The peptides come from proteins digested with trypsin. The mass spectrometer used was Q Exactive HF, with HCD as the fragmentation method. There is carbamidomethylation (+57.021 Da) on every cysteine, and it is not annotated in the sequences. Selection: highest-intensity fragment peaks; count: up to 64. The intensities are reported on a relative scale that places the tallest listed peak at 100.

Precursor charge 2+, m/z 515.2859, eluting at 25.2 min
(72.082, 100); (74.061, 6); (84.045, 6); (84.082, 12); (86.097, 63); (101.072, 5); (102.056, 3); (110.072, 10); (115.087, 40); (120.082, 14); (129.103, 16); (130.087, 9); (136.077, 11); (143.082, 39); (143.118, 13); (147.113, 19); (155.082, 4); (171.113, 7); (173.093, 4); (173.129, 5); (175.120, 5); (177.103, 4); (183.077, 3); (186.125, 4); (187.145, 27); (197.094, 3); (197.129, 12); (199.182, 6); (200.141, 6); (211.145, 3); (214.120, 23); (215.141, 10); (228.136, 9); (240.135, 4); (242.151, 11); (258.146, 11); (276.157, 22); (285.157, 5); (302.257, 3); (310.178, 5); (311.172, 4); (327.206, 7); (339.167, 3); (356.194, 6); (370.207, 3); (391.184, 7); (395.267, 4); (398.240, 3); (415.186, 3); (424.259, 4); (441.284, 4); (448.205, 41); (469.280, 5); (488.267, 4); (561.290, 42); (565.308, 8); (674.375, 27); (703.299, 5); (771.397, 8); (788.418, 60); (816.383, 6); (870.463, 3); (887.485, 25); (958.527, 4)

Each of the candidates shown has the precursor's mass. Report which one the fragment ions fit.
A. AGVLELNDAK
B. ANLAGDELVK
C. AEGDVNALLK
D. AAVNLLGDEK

Answer: D
Matched b and y ions by option: 3 for A, 3 for B, 2 for C and 13 for D.

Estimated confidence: 0.99
Fragment assignments: 72.08 = imm(V) | 84.05 = imm(E-18) | 84.08 = imm(K-17) | 86.10 = imm(L/I) | 102.06 = imm(E) | 115.09 = a2 | 129.10 = y1-18 | 130.09 = y1-17 | 143.08 = b2 | 143.12 = internal-AV-28 | 147.11 = y1 | 171.11 = internal-AV | 186.13 = internal-VN-28 | 200.14 = internal-NL-28 | 214.12 = internal-VN | 228.14 = internal-NL | 242.15 = b3 | 258.15 = y2-18 | 276.16 = y2 | 285.16 = internal-AVN | 327.21 = internal-VNL | 339.17 = b4-17 | 356.19 = b4 | 391.18 = y3 | 398.24 = internal-AVNL | 415.19 = internal-LGDE | 441.28 = a5 | 448.21 = y4 | 469.28 = b5 | 561.29 = y5 | 674.38 = y6 | 771.40 = y7-17 | 788.42 = y7 | 870.46 = y8-17 | 887.49 = y8 | 958.53 = y9